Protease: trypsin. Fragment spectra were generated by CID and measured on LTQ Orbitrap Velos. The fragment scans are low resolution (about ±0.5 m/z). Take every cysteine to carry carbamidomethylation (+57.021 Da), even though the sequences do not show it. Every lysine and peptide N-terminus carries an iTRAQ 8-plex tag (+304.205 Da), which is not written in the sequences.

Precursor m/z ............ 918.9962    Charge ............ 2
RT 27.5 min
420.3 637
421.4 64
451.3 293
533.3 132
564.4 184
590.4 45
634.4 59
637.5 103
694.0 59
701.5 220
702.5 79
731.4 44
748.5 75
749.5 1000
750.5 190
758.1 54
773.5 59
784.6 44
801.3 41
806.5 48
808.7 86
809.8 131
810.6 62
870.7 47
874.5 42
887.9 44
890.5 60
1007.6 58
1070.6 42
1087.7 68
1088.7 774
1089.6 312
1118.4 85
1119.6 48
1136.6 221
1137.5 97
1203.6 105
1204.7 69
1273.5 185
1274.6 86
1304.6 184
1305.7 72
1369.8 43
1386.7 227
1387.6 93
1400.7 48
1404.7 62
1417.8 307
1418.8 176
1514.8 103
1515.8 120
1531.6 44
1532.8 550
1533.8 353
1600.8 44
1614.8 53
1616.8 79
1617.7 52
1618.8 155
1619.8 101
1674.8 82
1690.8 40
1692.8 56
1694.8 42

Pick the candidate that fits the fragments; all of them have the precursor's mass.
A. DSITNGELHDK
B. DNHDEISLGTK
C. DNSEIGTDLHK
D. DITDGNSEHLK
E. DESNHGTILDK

The answer is D, DITDGNSEHLK.

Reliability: firm
Labelled peaks: {"y1": 451.3, "y2": 564.4, "y3": 701.5, "y7": 1088.7, "y8": 1203.6, "y9": 1304.6, "y10": 1417.8, "b1": 420.3, "b2": 533.3, "b3": 634.4, "b4": 749.5, "b5": 806.5, "b7": 1007.6, "b8": 1136.6, "b9": 1273.5, "b9++": 637.5, "b10": 1386.7, "y7-H2O": 1070.6, "y10-NH3": 1400.7, "b4-H2O": 731.4, "b8-H2O": 1118.4, "b10-NH3": 1369.8, "b1 M+1": 421.4, "y3 M+1": 702.5, "b4 M+1": 750.5, "y7 M+1": 1089.6, "b8 M+1": 1137.5, "y8 M+1": 1204.7, "b9 M+1": 1274.6, "y9 M+1": 1305.7, "b10 M+1": 1387.6, "y10 M+1": 1418.8}